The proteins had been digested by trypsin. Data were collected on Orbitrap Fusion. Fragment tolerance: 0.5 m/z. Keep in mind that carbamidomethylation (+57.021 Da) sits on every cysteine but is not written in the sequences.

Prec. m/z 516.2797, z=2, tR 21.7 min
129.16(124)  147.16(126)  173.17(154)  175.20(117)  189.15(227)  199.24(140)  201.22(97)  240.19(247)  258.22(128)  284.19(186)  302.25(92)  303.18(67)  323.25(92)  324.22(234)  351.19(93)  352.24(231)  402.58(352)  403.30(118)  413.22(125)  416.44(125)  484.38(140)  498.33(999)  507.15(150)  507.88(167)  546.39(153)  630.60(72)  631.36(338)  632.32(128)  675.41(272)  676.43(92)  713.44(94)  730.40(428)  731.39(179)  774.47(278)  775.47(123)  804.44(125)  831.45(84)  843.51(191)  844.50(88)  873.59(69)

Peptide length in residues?
The peptide has 9 residues.

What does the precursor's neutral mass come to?
The calculation (m/z − 1.00728) × 2 returns 1030.545 Da.

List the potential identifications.
- TSIVFAHEK [very high]

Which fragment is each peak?
y1-H2O = 129.16 | y1 = 147.16 | b2 = 189.15 | y2-H2O = 258.22 | b3-H2O = 284.19 | b3 = 302.25 | y3 = 413.22 | y4 = 484.38 | y5 = 631.36 | y5 13C = 632.32 | y6-NH3 = 713.44 | y6 = 730.40 | y6 13C = 731.39 | y7 = 843.51 | y7 13C = 844.50